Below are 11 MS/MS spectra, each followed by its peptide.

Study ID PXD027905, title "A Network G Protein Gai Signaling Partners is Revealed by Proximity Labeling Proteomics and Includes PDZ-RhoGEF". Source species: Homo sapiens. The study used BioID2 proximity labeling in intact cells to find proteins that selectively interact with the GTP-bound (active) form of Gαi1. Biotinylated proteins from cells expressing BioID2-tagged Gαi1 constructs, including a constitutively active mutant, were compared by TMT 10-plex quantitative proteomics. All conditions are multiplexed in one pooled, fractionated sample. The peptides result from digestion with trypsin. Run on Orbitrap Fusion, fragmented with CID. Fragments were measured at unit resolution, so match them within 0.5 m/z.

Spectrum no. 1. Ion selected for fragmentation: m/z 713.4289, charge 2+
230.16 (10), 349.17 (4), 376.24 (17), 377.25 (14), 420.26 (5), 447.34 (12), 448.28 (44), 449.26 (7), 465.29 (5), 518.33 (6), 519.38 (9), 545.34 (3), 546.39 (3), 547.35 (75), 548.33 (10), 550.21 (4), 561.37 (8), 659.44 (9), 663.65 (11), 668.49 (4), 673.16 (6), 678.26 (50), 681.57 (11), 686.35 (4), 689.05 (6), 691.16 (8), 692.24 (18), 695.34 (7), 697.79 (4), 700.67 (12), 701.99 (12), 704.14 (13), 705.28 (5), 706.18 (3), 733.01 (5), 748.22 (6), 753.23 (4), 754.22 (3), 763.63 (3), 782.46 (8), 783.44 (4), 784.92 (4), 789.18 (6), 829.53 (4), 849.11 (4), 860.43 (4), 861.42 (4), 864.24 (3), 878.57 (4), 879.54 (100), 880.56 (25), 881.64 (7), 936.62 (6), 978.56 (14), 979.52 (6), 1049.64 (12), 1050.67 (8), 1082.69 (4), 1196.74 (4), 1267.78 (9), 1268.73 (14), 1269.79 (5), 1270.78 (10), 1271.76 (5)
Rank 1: (tmt)-FAVPTYAAK(tmt)
Reliability: very strong
Intensity explained: 54%
Bonds covered: 8 of 8
Explained peaks:
376.24 → y1
447.34 → y2
518.33 → y3
681.57 → y4
782.46 → y5
879.54 → y6
978.56 → y7
1049.64 → y8
377.25 → b1
448.28 → b2
547.35 → b3
979.52 → b7
349.17 → a1
420.26 → a2
519.38 → a3
449.26 → b2 M+1
548.33 → b3 M+1
783.44 → y5 M+1
880.56 → y6 M+1

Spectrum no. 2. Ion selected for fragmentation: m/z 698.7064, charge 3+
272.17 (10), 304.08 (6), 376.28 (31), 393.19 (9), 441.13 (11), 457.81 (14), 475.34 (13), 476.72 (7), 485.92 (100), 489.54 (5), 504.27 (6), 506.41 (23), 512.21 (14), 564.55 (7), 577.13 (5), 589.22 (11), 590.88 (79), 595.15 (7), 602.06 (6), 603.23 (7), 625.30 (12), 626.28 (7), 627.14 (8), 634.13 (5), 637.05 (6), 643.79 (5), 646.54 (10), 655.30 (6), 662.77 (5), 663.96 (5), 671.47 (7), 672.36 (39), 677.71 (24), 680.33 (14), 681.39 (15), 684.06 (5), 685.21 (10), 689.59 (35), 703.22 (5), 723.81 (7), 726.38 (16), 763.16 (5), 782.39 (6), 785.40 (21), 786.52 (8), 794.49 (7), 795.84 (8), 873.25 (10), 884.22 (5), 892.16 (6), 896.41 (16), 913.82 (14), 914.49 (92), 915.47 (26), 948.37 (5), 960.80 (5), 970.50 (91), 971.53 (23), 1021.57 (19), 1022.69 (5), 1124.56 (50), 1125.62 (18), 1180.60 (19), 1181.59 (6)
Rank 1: (tmt)-ESPEIEPLPFTLAHER
Reliability: very strong
Intensity explained: 68%
Bonds covered: 11 of 15
Explained peaks:
304.08 → y2
441.13 → y3
512.21 → y4
625.30 → y5
726.38 → y6
970.50 → y8
485.92 → y8^2
1180.60 → y10
590.88 → y10^2
272.17 → b3^2
672.36 → b4
785.40 → b5
393.19 → b5^2
914.49 → b6
457.81 → b6^2
506.41 → b7^2
1124.56 → b8
685.21 → b10^2
476.72 → y8-H2O^2
646.54 → y11-H2O^2
896.41 → b6-H2O or b14^2
786.52 → b5 M+1
915.47 → b6 M+1
971.53 → y8 M+1
1125.62 → b8 M+1
1181.59 → y10 M+1

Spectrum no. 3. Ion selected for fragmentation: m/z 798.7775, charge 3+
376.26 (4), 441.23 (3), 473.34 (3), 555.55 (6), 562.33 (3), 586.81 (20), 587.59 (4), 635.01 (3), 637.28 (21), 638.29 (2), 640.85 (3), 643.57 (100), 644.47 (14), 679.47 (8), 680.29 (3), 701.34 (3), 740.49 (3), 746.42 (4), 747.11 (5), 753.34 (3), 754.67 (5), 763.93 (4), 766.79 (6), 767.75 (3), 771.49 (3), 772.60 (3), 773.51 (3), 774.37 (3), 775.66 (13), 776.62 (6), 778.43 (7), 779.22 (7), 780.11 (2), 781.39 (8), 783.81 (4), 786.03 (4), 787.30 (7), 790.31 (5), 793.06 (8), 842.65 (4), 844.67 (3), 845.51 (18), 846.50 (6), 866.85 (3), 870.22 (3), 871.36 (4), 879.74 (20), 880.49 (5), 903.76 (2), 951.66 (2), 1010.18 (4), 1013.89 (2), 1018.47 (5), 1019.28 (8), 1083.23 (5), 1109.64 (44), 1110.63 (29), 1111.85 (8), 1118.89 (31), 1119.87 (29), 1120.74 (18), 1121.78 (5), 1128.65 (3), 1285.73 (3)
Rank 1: (tmt)-EYDK(tmt)DGNLRPWWK(tmt)
Reliability: very strong
Intensity explained: 50%
Bonds covered: 6 of 12
Explained peaks:
376.26 → y1
562.33 → y2
845.51 → y4
1285.73 → y8
643.57 → y8^2
879.74 → y10^2
586.81 → y10^3
637.28 → b3
1109.64 → b5
640.85 → b7^2
775.66 → b9^2
793.06 → parent-H2O^3
638.29 → b3 M+1
846.50 → y4 M+1
1110.63 → b5 M+1

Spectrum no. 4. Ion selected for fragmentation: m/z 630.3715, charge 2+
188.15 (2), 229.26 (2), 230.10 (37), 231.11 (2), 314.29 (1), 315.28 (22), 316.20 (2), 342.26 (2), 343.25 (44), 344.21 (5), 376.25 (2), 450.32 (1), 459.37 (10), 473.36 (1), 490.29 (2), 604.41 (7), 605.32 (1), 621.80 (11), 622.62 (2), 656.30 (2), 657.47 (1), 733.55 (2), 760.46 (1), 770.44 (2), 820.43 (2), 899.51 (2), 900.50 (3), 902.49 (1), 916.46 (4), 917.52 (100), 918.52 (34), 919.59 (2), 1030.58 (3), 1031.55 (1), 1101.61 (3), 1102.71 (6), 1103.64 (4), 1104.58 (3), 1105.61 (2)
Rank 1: (tmt)-IPSENNK(tmt)
Reliability: very strong
Intensity explained: 70%
Bonds covered: 5 of 6
Explained peaks:
376.25 → y1
490.29 → y2
604.41 → y3
820.43 → y5
917.52 → y6
459.37 → y6^2
343.25 → b1
656.30 → b4
770.44 → b5
899.51 → y6-H2O
900.50 → y6-NH3
315.28 → a1
605.32 → y3 M+1
657.47 → b4 M+1
918.52 → y6 M+1

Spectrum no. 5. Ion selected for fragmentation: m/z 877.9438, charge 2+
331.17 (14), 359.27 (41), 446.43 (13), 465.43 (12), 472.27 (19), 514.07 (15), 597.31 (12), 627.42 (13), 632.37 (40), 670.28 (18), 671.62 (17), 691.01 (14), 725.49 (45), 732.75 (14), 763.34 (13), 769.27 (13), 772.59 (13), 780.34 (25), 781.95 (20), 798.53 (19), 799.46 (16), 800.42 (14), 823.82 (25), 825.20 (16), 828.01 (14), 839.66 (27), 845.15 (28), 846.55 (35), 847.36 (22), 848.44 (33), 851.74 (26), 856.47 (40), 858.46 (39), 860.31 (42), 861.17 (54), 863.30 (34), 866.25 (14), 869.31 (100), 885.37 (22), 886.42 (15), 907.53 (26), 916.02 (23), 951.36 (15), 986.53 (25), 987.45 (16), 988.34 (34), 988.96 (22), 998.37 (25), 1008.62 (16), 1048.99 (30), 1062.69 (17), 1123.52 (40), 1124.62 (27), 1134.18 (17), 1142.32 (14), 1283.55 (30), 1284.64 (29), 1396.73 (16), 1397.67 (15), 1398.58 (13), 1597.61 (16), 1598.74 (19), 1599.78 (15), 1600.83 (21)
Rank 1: (tmt)-ELC(cam)HTQSSHASLR
Reliability: very strong
Intensity explained: 34%
Bonds covered: 8 of 12
Explained peaks:
670.28 → y6
885.37 → y8
986.53 → y9
1123.52 → y10
1283.55 → y11
1396.73 → y12
359.27 → b1
472.27 → b2
632.37 → b3
769.27 → b4
998.37 → b6
691.01 → b10^2
331.17 → a1
869.31 → parent-H2O^2
886.42 → y8 M+1
987.45 → y9 M+1
1124.62 → y10 M+1
1284.64 → y11 M+1
1397.67 → y12 M+1

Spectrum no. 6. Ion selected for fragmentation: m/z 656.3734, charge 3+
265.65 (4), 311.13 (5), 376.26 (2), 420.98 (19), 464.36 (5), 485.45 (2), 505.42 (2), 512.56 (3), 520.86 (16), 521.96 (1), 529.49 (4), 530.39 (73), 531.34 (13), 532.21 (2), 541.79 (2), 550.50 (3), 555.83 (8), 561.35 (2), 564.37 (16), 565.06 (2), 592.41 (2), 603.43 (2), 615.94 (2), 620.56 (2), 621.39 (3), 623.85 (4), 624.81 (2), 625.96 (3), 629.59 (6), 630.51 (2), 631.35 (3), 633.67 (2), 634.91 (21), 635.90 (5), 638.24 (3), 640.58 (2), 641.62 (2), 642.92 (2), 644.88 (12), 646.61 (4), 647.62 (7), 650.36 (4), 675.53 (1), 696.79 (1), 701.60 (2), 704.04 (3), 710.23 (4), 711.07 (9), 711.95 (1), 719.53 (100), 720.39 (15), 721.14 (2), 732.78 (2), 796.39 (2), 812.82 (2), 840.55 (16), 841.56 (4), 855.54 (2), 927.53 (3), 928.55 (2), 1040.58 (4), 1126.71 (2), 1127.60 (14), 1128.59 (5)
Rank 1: (tmt)-VVNANQNASPNVPGK(tmt)
Reliability: very strong
Intensity explained: 64%
Bonds covered: 7 of 14
Explained peaks:
376.26 → y1
530.39 → y3
629.59 → y4
840.55 → y6
420.98 → y6^2
927.53 → y7
464.36 → y7^2
855.54 → b6
485.45 → b7^2
1040.58 → b8
520.86 → b8^2
1127.60 → b9
564.37 → b9^2
719.53 → b12^2
531.34 → y3 M+1
630.51 → y4 M+1
841.56 → y6 M+1
928.55 → y7 M+1
1128.59 → b9 M+1

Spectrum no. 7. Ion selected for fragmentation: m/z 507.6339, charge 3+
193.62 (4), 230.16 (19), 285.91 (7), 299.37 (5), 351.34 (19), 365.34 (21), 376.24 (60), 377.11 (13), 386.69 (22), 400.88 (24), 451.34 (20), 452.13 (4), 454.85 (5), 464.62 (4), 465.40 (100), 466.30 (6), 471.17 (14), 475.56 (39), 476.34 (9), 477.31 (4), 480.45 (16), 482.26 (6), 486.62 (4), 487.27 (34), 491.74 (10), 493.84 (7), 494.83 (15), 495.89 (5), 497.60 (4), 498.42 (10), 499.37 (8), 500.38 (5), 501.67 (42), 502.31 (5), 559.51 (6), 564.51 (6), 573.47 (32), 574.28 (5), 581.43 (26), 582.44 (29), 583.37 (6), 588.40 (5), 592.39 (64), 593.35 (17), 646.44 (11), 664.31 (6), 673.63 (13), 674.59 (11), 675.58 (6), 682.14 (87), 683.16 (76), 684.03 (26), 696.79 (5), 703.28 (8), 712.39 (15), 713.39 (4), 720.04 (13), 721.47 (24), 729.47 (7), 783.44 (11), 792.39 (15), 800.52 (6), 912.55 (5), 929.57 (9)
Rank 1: (tmt)-RLVMAESEK(tmt)
Reliability: very strong
Intensity explained: 42%
Bonds covered: 5 of 8
Explained peaks:
376.24 → y1
592.39 → y3
721.47 → y4
792.39 → y5
193.62 → b1^2
729.47 → b4
365.34 → b4^2
800.52 → b5
400.88 → b5^2
929.57 → b6
465.40 → b6^2
573.47 → b8^2
482.26 → b2-NH3
581.43 → b3-NH3
912.55 → b6-NH3
501.67 → parent-H2O^3
377.11 → y1 M+1
593.35 → y3 M+1

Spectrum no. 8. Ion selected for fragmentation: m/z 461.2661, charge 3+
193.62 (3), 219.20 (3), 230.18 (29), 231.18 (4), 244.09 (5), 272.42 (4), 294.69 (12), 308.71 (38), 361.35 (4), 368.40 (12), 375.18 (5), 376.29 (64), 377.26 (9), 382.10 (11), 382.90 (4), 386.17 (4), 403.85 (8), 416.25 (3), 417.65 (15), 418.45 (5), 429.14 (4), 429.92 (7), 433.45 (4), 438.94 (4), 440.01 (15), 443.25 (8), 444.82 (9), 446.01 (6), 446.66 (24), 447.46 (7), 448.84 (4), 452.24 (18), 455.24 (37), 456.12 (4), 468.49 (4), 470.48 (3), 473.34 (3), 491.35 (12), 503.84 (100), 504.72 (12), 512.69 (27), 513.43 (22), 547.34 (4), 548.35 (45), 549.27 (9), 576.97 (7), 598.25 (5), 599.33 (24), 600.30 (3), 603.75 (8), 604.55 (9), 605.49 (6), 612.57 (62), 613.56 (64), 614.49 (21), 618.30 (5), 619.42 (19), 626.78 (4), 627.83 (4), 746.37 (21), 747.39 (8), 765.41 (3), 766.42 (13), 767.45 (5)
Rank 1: (tmt)-RTEFAGDK(tmt)
Reliability: very strong
Intensity explained: 46%
Bonds covered: 5 of 7
Explained peaks:
376.29 → y1
491.35 → y2
548.35 → y3
619.42 → y4
766.42 → y5
308.71 → b3^2
382.10 → b4^2
417.65 → b5^2
446.66 → b6^2
503.84 → b7^2
473.34 → y2-H2O
599.33 → b3-NH3
455.24 → parent-H2O^3
377.26 → y1 M+1
549.27 → y3 M+1
600.30 → b3-NH3 M+1
767.45 → y5 M+1

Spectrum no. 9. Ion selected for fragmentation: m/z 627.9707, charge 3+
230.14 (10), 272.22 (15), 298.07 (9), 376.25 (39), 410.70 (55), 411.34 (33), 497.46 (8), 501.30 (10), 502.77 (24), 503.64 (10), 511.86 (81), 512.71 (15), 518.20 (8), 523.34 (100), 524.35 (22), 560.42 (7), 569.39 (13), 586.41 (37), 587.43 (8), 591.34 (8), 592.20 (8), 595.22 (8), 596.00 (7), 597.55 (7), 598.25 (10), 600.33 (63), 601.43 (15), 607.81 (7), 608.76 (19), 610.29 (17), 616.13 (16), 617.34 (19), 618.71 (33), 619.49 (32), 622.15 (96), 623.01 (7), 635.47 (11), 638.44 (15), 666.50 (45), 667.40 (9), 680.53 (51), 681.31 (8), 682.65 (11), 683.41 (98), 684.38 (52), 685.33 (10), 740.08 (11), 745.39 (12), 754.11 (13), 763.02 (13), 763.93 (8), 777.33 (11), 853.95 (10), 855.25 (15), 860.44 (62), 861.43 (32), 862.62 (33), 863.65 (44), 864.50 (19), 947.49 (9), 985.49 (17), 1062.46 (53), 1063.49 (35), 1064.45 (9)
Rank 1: (tmt)-QC(cam)VQDSDHC(cam)FK(tmt)
Reliability: very strong
Intensity explained: 60%
Bonds covered: 10 of 10
Explained peaks:
376.25 → y1
523.34 → y2
683.41 → y3
410.70 → y4^2
511.86 → y6^2
569.39 → y7^2
763.02 → y10^2
518.20 → b2
617.34 → b3
745.39 → b4
860.44 → b5
947.49 → b6
1062.46 → b7
600.33 → b8^2
680.53 → b9^2
560.42 → y7-H2O^2
501.30 → b2-NH3
591.34 → b8-H2O^2
754.11 → b10^2 or y10-H2O^2
622.15 → parent-H2O^3
524.35 → y2 M+1
684.38 → y3 M+1
861.43 → b5 M+1
1063.49 → b7 M+1

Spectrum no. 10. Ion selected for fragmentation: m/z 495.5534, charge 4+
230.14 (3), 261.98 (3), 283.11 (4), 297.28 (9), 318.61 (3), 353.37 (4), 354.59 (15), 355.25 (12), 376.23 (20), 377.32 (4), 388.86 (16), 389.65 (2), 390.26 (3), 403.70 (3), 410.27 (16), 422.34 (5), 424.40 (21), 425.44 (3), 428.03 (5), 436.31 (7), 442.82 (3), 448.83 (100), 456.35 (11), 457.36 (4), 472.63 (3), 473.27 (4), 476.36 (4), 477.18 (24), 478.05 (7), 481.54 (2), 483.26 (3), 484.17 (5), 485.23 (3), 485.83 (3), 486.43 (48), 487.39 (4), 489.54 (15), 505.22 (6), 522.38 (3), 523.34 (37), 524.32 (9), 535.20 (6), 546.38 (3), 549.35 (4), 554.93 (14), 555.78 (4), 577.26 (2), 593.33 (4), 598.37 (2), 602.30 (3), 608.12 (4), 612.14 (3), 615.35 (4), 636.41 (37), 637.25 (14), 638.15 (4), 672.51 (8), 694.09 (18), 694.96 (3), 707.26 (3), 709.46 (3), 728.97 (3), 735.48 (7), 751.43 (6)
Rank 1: (tmt)-IIHDYK(tmt)DIFK(tmt)
Reliability: very strong
Intensity explained: 59%
Bonds covered: 8 of 9
Explained peaks:
376.23 → y1
523.34 → y2
636.41 → y3
751.43 → y4
554.93 → y5^2
694.09 → y7^2
456.35 → b2
593.33 → b3
297.28 → b3^2
354.59 → b4^2
410.27 → b6^3
448.83 → b7^3
486.43 → b8^3
377.32 → y1 M+1
457.36 → b2 M+1
524.32 → y2 M+1
637.25 → y3 M+1

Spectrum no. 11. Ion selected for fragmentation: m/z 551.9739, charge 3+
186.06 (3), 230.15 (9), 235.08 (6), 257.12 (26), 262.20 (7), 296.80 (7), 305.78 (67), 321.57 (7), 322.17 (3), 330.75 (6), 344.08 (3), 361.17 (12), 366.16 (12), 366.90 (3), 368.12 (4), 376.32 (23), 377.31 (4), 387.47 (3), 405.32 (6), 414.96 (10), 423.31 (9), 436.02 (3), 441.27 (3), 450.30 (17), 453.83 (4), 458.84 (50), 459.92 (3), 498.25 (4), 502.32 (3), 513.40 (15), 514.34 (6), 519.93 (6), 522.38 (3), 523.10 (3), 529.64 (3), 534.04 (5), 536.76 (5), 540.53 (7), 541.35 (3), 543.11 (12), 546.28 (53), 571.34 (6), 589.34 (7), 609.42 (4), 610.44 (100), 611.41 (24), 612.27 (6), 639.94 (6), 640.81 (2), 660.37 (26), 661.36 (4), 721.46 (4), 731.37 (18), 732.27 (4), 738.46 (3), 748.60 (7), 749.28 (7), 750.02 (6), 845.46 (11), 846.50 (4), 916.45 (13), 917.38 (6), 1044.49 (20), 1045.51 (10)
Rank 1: (tmt)-NASSAANAQPHK(tmt)
Reliability: very strong
Intensity explained: 72%
Bonds covered: 9 of 11
Explained peaks:
376.32 → y1
513.40 → y2
257.12 → y2^2
610.44 → y3
305.78 → y3^2
738.46 → y4
502.32 → b3
589.34 → b4
660.37 → b5
731.37 → b6
366.16 → b6^2
845.46 → b7
423.31 → b7^2
916.45 → b8
458.84 → b8^2
1044.49 → b9
639.94 → b11^2
721.46 → y4-NH3
546.28 → parent-H2O^3
377.31 → y1 M+1
514.34 → y2 M+1
611.41 → y3 M+1
661.36 → b5 M+1
732.27 → b6 M+1
846.50 → b7 M+1
917.38 → b8 M+1
1045.51 → b9 M+1